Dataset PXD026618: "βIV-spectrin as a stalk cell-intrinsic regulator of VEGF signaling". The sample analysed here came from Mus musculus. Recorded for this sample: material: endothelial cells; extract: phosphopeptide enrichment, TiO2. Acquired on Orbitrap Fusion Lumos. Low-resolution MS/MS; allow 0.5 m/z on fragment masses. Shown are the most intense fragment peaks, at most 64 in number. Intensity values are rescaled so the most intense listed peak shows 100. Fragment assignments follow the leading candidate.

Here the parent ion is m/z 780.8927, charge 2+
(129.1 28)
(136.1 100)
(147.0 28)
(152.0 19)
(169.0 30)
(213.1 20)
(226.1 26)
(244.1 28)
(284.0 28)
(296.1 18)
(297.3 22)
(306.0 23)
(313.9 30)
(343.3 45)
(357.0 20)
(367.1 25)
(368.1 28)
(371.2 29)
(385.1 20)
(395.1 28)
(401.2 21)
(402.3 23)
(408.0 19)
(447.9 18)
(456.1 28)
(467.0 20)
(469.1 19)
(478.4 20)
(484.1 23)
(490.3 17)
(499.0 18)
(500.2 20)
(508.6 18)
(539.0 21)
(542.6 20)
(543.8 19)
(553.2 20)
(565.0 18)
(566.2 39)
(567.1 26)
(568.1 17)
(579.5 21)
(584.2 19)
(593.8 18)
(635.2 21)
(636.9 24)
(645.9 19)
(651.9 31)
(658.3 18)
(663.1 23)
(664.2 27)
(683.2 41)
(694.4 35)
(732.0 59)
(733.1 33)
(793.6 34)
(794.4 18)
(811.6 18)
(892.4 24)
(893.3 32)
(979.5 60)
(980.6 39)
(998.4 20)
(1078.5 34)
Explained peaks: 169.0: b2, 284.0: b3, 343.3: y3, 357.0: a4, 367.1: b4-H2O, 385.1: b4, 456.1: a5, 469.1: y5-H3PO4, 484.1: b5, 553.2: b6-H2O, 566.2: y6-H3PO4, 664.2: y6, 694.4: y7-H3PO4, 732.0: precursor-H3PO4^2, 793.6: y8-H3PO4, 794.4: y8-H3PO4 13C, 892.4: y9-H3PO4, 979.5: y10-H3PO4, 980.6: y10-H3PO4 13C, 1078.5: y11-H3PO4
Candidate: APDTVSVVKPGS[Phospho]PAR, 0.99
Elemental formula: C64H110N19O24P
Theoretical neutral mass: 1559.7709 Da
Error: -0.0 ppm
Cleavages seen: 6 of 14
Protein match: RNA exonuclease 1 homolog (Rexo1, Q7TT28)
Protein positions: 342-356
Stretches of unproven order: A1-P2, S6-K9, P10-S12, P13-R15